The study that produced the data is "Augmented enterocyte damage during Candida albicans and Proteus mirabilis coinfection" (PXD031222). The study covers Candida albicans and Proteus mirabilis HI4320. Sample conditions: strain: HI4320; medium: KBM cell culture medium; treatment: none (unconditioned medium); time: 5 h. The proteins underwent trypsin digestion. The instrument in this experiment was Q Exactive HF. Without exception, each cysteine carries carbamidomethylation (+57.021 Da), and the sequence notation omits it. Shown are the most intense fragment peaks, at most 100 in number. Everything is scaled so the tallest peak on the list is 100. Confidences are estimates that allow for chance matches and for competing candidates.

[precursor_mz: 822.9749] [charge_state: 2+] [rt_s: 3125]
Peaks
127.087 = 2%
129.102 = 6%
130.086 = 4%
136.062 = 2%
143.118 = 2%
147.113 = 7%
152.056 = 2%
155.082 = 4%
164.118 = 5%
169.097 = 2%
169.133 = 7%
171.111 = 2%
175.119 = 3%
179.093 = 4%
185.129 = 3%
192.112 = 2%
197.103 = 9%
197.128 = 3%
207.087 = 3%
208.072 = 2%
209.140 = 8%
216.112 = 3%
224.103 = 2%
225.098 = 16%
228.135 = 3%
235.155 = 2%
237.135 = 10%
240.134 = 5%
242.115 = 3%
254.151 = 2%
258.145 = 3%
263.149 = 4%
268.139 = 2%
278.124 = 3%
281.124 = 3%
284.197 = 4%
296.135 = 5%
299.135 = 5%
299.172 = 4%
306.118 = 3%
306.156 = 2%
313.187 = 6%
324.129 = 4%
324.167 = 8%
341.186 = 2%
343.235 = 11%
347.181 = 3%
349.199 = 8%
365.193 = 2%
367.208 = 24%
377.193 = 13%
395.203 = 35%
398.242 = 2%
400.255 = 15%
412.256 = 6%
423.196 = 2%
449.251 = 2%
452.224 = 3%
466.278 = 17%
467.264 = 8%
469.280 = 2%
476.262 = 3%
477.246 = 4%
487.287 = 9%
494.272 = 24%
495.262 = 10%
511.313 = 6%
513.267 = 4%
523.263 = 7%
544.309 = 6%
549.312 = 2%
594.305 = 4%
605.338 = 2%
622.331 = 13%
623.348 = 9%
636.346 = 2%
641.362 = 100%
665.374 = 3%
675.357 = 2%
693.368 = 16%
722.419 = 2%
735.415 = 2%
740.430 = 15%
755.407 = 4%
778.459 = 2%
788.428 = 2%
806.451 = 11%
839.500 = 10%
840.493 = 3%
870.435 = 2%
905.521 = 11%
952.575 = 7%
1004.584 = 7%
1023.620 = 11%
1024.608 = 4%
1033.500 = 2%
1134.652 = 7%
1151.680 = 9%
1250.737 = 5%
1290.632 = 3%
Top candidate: VASHVQAIVVPGSGPVK (almost certain)
Calculated mass: 1643.9359 Da
Protein: 3-isopropylmalate dehydratase large subunit (leuC, B4F196)
Protein positions: 367-383
Taxon: Proteus mirabilis
Neutral mass: 1643.935 Da
Order not fixed by the main ion series: V1-A2, P15-V16
Annotated peaks: int. PG-CO = 127.087 | y1-H2O = 129.102 | y1-NH3 = 130.086 | a2 = 143.118 | y1 = 147.113 | int. PG = 155.082 | int. VP-CO = 169.133 | b2 = 171.111 | int. AI = 185.129 | int. SH-CO = 197.103 | int. VP = 197.128 | int. SH-H2O = 207.087 | int. HV-CO = 209.140 | int. PGS-H2O = 224.103 | int. SH = 225.098 | int. VQ = 228.135 | int. HV = 237.135 | b3-H2O = 240.134 | int. PGS = 242.115 | int. VPG = 254.151 | b3 = 258.145 | int. ASH-H2O = 278.124 | int. AIV = 284.197 | int. ASH = 296.135 | int. PGSG = 299.135 | int. VQA = 299.172 | int. SHV-H2O = 306.156 | int. QAI = 313.187 | int. SHV = 324.167 | y3 = 343.235 | int. HVQ = 365.193 | a4 = 367.208 | b4-H2O = 377.193 | b4 = 395.203 | y4 = 400.255 | int. VQAI = 412.256 | int. SHVQ = 452.224 | a5 = 466.278 | y5-H2O = 469.280 | b5-H2O = 476.262 | y5 = 487.287 | b5 = 494.272 | y6 = 544.309 | b6 = 622.331 | b13²⁺ = 623.348 | y7 = 641.362 | a7 = 665.374 | b7-H2O = 675.357 | b7 = 693.368 | y8-H2O = 722.419 | y8 = 740.430 | a8 = 778.459 | b8 = 806.451 | y9 = 839.500 | b9 = 905.521 | y10 = 952.575 | b10 = 1004.584 | y11 = 1023.620 | y12-NH3 = 1134.652 | y12 = 1151.680 | y13 = 1250.737